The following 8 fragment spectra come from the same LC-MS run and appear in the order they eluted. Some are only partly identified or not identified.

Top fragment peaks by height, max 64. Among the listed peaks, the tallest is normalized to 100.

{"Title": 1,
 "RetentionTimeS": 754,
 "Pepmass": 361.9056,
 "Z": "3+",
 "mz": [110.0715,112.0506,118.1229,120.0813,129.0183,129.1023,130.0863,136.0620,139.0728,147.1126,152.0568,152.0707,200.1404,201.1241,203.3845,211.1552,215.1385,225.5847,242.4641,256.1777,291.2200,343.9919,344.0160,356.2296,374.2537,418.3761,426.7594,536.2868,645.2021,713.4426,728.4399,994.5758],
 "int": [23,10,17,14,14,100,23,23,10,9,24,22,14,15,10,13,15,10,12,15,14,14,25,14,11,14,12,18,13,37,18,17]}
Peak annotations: -
Candidate sequences: none found
Precursor neutral mass: 1082.695 Da

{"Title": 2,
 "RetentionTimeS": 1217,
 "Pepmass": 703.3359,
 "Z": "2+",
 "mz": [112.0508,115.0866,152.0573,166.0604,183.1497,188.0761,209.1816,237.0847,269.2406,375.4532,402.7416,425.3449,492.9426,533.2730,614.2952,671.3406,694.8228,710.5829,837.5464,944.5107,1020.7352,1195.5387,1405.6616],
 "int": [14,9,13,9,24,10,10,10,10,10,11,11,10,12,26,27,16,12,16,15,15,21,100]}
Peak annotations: -
Candidate sequences: no peptide assigned
Precursor neutral mass: 1404.657 Da

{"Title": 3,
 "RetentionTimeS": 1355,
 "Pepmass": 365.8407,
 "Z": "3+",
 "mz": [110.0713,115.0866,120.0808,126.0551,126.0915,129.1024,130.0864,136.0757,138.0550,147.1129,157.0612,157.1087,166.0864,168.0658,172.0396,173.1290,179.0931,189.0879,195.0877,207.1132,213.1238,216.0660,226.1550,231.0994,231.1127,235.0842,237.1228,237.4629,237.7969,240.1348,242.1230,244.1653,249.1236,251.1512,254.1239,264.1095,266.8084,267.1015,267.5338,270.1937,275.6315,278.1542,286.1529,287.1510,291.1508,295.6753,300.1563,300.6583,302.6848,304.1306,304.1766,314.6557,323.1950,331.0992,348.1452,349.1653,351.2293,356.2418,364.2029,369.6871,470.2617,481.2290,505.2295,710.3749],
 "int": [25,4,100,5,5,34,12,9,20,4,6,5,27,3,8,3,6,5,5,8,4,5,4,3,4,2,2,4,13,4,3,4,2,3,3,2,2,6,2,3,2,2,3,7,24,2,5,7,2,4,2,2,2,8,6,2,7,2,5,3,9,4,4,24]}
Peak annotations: -
Candidate sequences: no peptide assigned
Precursor neutral mass: 1094.500 Da

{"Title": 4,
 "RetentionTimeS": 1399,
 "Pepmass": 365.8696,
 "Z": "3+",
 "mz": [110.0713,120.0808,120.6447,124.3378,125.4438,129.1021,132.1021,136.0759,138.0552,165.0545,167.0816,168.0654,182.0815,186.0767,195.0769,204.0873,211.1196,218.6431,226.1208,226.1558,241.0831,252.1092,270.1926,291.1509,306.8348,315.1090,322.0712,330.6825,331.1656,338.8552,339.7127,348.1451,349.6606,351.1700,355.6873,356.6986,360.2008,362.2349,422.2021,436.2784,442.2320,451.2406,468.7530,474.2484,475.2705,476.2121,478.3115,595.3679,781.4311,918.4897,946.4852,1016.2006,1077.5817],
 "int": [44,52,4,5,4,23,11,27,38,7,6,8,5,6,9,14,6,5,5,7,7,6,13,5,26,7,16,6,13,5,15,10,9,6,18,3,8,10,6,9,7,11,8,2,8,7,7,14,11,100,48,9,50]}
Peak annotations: -
Candidate sequences: unknown
Precursor neutral mass: 1094.587 Da

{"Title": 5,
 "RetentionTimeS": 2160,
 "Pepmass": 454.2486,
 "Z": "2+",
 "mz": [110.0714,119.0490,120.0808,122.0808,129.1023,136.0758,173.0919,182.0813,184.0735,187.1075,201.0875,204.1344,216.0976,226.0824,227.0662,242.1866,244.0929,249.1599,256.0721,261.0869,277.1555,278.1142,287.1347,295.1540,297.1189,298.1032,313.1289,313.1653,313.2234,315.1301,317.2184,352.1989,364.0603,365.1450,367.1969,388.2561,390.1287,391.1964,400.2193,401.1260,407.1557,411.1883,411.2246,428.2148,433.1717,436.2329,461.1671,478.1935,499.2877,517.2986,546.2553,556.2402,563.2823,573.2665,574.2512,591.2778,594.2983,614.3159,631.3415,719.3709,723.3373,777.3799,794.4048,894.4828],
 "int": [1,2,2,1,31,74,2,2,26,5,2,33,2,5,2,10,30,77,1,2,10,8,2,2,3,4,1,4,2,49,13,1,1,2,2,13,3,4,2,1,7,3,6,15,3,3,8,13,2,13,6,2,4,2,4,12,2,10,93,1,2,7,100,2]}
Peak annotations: 794.4048 -> y7, 631.3415 -> y6, 249.1599 -> a2, 136.0758 -> immonium Y, 315.1301 -> internal NEA, 204.1344 -> y2, 244.0929 -> internal NE, 428.2148 -> internal NEAL, 317.2184 -> y3, 478.1935 -> internal YNEA, 517.2986 -> y5, 388.2561 -> y4, 591.2778 -> b5, 614.3159 -> y6-NH3, 242.1866 -> internal LK, 277.1555 -> b2, 278.1142 -> internal YN, 407.1557 -> internal YNE, 777.3799 -> y7-NH3, 226.0824 -> internal NE-H2O, 187.1075 -> y2-NH3, 574.2512 -> b5-NH3, 391.1964 -> b3, 563.2823 -> a5, 297.1189 -> internal NEA-H2O, 499.2877 -> y5-H2O, 173.0919 -> internal EA-CO, 216.0976 -> internal NE-CO, 313.2234 -> internal ALK, 573.2665 -> b5-H2O, 201.0875 -> internal EA
Candidate sequences:
1. IYNEALKG [confident]
Calculated monoisotopic mass: 906.4811 Da
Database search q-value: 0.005
Precursor neutral mass: 906.483 Da

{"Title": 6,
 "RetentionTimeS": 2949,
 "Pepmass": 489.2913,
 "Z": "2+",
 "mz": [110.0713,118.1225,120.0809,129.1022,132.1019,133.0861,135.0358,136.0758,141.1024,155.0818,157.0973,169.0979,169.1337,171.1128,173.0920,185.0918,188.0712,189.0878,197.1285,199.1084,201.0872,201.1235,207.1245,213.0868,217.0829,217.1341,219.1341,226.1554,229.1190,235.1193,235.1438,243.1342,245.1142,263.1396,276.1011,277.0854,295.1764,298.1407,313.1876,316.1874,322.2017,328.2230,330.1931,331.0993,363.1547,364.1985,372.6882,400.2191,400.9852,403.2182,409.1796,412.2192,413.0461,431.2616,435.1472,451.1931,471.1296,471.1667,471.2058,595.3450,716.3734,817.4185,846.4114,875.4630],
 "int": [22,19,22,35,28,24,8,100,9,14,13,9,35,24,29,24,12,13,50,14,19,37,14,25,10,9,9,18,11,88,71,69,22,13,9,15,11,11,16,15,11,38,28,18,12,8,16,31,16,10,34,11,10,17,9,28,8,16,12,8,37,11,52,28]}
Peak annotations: -
Candidate sequences: unidentified
Precursor neutral mass: 976.568 Da

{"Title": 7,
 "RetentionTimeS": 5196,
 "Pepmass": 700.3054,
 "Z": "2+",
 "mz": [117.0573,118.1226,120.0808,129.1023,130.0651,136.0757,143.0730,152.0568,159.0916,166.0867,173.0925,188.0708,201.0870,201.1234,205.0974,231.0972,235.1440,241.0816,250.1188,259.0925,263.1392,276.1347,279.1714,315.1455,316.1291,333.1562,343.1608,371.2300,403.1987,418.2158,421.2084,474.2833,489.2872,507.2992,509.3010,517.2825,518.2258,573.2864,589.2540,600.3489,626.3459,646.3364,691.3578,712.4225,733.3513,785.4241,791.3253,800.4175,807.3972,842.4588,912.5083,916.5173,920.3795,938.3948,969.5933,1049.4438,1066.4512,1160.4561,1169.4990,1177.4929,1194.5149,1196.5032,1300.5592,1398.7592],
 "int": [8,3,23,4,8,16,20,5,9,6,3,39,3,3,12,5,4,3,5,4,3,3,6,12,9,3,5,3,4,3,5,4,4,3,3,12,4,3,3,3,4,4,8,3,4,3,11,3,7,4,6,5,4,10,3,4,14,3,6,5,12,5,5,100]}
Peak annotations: 136.0757 -> immonium Y, 1066.4512 -> b9, 205.0974 -> y1, 938.3948 -> b8, 316.1291 -> y2-H2O, 159.0916 -> immonium W, 1169.4990 -> y9, 1177.4929 -> b10-H2O, 231.0972 -> b2, 1049.4438 -> b9-NH3, 920.3795 -> b8-H2O, 573.2864 -> b5, 589.2540 -> b10-H2O^2+
Candidate sequences:
1. ETKVDDYSQEW [fairly confident]
Calculated monoisotopic mass: 1398.5939 Da
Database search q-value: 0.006
Precursor neutral mass: 1398.596 Da

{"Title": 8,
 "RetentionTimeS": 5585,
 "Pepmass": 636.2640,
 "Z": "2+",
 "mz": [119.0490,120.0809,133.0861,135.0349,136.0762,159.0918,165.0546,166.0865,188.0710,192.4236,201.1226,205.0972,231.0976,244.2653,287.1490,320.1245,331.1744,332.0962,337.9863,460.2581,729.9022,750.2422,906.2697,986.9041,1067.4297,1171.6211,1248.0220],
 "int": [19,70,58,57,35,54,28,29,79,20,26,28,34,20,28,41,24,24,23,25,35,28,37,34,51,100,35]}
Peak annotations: -
Candidate sequences: no peptide assigned
Precursor neutral mass: 1270.513 Da

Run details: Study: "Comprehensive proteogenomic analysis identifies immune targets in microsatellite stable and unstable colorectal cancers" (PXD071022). The analysed material came from Homo sapiens. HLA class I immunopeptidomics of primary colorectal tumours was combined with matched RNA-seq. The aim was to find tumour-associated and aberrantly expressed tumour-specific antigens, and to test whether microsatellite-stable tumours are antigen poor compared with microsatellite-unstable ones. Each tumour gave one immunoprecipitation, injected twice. Experimental condition: material: primary tumor tissue (sigmoid colon); clinical group: colon adenocarcinoma; extract: HLA class I peptides (W6/32 immunoprecipitation). The peptides were not produced by a protease digestion step. Tandem mass spectra were obtained on Orbitrap Ascend.